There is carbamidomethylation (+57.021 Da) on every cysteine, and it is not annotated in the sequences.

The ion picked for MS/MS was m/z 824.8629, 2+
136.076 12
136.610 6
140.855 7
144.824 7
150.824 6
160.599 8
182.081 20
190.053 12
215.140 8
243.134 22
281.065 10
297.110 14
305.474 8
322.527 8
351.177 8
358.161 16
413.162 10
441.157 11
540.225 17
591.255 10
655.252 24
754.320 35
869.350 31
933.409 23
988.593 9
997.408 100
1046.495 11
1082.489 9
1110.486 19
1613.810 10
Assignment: (ac)-M(ox)NHVDVDQILEDY
Certainty: 99%
Modifications: acetylation on the N-terminus and oxidation on M1 | Chemical formula: C70H105N17O27S | Calculated monoisotopic mass: 1647.7087 Da | Error: +1.6 ppm | Protein's organism: Caenorhabditis elegans | Residues the ladder does not order: N2-H3, L10-E11
Peaks accounted for:
| m/z | ion |
|---|---|
| 182.081 | y1 |
| 297.110 | y2 |
| 190.053 | b1 |
| 441.157 | b3 |
| 540.225 | b4 |
| 655.252 | b5 |
| 754.320 | b6 |
| 869.350 | b7 |
| 997.408 | b8 |
| 1110.486 | b9 |
| 591.255 | b5-CH4SO |
| 933.409 | b8-CH4SO |
| 1046.495 | b9-CH4SO |
| 413.162 | a3 |
| 215.140 | LE-CO internal |
| 243.134 | LE internal |
| 351.177 | NHV internal |
| 358.161 | LED internal |
| 136.076 | imm. Y |

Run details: This sample is of Caenorhabditis elegans origin. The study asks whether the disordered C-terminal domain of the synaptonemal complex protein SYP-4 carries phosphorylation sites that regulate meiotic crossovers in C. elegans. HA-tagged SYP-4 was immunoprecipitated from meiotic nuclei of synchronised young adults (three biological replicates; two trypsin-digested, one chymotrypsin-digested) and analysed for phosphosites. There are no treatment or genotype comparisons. Sample conditions: strain: syp-4::ha(ie29); gfp::cosa-1(meIs8); genotype: HA-tagged SYP-4, GFP-tagged COSA-1; material: meiotic nuclei from germline; time: young adult (48 hours after L1); medium: peptone-enriched nematode growth medium with E. coli OP50; treatment: bait: anti-HA antibody (SYP-4::HA); extract: anti-HA immunoprecipitation, in-gel digestion. Proteins were digested with chymotrypsin.